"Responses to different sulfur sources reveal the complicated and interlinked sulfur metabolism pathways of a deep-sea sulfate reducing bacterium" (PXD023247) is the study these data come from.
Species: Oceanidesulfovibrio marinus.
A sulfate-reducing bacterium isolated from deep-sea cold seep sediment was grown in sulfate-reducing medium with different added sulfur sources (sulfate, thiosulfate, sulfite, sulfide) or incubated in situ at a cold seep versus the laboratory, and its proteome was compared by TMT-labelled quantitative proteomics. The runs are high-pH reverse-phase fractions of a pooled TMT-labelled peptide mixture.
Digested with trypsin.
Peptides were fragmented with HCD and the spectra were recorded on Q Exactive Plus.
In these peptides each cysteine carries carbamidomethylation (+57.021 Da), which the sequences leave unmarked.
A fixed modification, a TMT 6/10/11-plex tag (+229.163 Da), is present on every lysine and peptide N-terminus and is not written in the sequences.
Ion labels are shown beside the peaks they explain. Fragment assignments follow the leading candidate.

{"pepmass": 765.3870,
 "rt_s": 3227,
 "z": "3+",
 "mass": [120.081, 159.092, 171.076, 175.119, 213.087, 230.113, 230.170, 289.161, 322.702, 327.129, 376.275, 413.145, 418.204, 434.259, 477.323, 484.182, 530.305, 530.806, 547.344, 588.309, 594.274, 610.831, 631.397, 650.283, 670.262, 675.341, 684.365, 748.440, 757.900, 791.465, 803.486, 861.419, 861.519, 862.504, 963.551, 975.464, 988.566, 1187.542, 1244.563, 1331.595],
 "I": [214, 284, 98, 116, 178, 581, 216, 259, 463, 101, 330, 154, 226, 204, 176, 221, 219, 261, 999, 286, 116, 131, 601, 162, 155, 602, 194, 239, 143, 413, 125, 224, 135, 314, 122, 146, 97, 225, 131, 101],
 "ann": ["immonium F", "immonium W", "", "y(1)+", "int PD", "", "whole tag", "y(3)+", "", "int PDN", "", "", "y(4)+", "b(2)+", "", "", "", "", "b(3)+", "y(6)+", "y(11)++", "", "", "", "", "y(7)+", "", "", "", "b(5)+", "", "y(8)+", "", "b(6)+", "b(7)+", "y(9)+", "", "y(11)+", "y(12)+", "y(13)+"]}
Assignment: GFLPFATSGPDNWSGIEGGR
Conf.: almost certain
Modifications: only the fixed ones | Precursor mass error: +2.7 ppm | Intensity explained: 55% | Bonds covered: 14 of 19 | Precursor neutral mass: 2293.139 Da | Residues the ladder does not order: G1-F2, P4-F5, P10-D11, G15-I16